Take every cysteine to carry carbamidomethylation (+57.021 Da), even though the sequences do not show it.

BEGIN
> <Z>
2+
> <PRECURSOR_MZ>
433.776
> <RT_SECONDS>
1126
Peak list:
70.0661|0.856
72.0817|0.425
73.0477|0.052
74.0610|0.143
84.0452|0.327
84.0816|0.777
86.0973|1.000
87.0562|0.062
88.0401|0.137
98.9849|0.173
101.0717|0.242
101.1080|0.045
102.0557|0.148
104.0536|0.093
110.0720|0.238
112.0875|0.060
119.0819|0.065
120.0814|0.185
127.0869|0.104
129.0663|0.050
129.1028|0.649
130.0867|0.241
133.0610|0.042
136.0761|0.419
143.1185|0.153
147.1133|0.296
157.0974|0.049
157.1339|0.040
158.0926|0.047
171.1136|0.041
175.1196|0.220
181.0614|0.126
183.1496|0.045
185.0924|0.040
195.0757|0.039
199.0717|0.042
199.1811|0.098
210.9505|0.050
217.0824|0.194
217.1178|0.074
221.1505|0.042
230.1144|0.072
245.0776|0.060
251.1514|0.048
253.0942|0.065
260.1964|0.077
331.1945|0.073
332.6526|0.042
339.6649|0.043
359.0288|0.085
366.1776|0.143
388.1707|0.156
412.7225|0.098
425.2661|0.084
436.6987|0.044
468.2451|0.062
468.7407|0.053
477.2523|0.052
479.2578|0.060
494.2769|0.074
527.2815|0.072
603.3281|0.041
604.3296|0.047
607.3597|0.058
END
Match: KLDHILK, probability 95%
Mods: none | Monoisotopic mass: 865.5385 Da | Matched intensity: 40% | Backbone bonds with an ion: 3 of 6 | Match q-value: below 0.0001 | Source protein: Uncharacterized protein (FUG_LOCUS55390, A0A4E9D3S5) | Protein's organism: Gibberella zeae | Neutral mass: 865.537 Da | Residues the ladder does not order: K1-H4
Interpreted peaks: 84.0816: imm(K-NH3) | 86.0973: imm(L/I) | 88.0401: imm(D) | 101.1080: a1 | 110.0720: imm(H) | 129.1028: y1-H2O | 130.0867: y1-NH3 | 147.1133: y1 | 260.1964: y2 | 366.1776: internal-LDH | 425.2661: parent-NH3(2+) | 477.2523: b4-NH3 | 479.2578: internal-LDHI | 494.2769: b4 | 607.3597: b5

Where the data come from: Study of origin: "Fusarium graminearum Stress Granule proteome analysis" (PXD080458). Sampled organism(s): Fusarium graminearum. Recorded for this sample: extract: stress granule-enriched fraction. Digested with trypsin. Measured on Q Exactive.